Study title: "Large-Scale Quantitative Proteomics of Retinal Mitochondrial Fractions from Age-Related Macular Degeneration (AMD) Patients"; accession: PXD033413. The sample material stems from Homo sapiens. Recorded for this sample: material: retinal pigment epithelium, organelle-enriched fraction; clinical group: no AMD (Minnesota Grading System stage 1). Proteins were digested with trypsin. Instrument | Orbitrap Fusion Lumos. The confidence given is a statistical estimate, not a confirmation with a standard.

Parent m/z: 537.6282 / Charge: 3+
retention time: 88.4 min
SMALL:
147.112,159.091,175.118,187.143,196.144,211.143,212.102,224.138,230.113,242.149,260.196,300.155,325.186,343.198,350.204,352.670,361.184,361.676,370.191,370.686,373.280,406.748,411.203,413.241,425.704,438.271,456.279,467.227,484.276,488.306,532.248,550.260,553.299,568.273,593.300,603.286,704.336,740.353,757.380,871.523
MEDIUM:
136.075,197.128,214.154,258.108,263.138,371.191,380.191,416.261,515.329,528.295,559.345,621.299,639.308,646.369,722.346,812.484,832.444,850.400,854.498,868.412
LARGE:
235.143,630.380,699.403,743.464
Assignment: ELHSTATQLAADLLK
Assignment confidence: secure
Modified residues: none; Error: -3.0 ppm; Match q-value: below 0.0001; Observed mass: 1609.863 Da; Stretches of unproven order: E1-H3
Annotation:
147.112 → y1
187.143 → y3²⁺
212.102 → int. TQ-H2O
214.154 → int. QL-CO
230.113 → int. TQ
242.149 → int. QL
258.108 → int. AAD
260.196 → y2
300.155 → int. ADL
325.186 → int. TQL-H2O
343.198 → int. TQL
361.676 → b7-H2O²⁺
371.191 → int. LAAD
373.280 → y3
380.191 → b3
413.241 → int. ADLL
425.704 → b8-H2O²⁺
467.227 → b4
488.306 → y4
550.260 → b5-H2O
559.345 → y5
568.273 → b5
621.299 → b6-H2O
630.380 → y6
639.308 → b6
722.346 → b7-H2O
740.353 → b7
743.464 → y7
850.400 → b8-H2O
854.498 → y8-NH3
868.412 → b8
871.523 → y8